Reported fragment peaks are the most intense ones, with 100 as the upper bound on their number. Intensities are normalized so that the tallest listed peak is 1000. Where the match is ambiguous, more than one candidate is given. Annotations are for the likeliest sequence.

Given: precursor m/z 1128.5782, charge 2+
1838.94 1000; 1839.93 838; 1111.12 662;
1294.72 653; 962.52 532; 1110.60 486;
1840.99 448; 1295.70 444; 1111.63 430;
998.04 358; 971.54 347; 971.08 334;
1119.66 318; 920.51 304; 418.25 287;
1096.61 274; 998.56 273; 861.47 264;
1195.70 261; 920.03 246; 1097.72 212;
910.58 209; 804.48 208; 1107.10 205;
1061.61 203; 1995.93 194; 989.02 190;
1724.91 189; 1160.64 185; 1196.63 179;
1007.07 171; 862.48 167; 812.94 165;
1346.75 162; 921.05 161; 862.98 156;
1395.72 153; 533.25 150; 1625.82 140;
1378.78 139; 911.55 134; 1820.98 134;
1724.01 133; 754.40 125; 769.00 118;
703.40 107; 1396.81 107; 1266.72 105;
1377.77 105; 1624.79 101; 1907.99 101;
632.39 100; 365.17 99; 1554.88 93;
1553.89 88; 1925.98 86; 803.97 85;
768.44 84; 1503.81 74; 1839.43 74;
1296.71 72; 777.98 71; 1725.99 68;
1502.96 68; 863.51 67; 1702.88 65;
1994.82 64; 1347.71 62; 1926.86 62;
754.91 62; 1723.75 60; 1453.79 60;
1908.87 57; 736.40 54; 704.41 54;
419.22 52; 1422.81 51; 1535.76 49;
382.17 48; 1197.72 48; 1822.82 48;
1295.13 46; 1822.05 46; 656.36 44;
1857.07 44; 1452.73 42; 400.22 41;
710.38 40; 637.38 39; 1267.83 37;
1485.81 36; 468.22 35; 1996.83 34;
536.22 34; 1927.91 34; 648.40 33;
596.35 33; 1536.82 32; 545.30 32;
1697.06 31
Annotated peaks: 418.25 y4, 533.25 y5 +D, 632.39 y6 +V, 703.40 y7 +A, 804.48 y8 +T, 861.47 y9 +G, 962.52 y10 +T, 1061.61 y11 +V, 1160.64 y12 +V, 1346.75 y14 +GE, 1502.96 y15 +R, 1702.88 y17 +TV, 920.51 y18(2+) +H, 971.08 y19(2+) +T, 754.40 b7, 910.58 b8 +R, 1096.61 b10 +GE, 1195.70 b11 +V, 1294.72 b12 +V, 1395.72 b13 +T, 1452.73 b14 +G, 1553.89 b15 +T, 1624.79 b16 +A, 812.94 b16(2+), 1724.01 b17 +V, 1838.94 b18 +D, 920.03 b18(2+), 1925.98 b19 +S, 1007.07 b20(2+) +S, 1485.81 y15-NH3, 536.22 b5-H2O, 637.38 b6-H2O, 736.40 b7-H2O, 1377.77 b13-H2O, 1378.78 b13-NH3, 1535.76 b15-H2O, 1820.98 b18-H2O, 1907.99 b19-H2O, 1995.93 b20-NH3, 1266.72 a12, 1119.66 prec-H2O(2+), 419.22 y4 M+1, 704.41 y7 M+1, 862.48 y9 M+1, 911.55 b8 M+1, 1097.72 b10 M+1, 1196.63 b11 M+1, 1347.71 y14 M+1, 1396.81 b13 M+1, 1503.81 y15 M+1, 1554.88 b15 M+1, 1908.87 b19-H2O M+1, 1926.86 b19 M+1, 1996.83 b20-NH3 M+1
Proposed sequence: VSETHTVRGEVVTGTAVDSSPK (high, 99%)
Chemical formula: C94H158N28O36 | Calculated monoisotopic mass: 2255.1394 Da | Cleavages seen: 16 of 21 | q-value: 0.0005 | Protein: Carboxysome shell protein (BAE27_10680, A0A1E7YL28) | Species: Acidithiobacillus caldus | Order taken from the database: V1-E3, T6-V7, G9-E10, P21-K22

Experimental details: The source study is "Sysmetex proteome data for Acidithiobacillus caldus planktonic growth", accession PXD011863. The sample analysed here came from Acidithiobacillus caldus. Recorded for this sample: material: planktonic cells. Digestion was done with trypsin. The peptides were measured on LTQ Orbitrap Elite. Fragment m/z values are accurate only to about 0.5.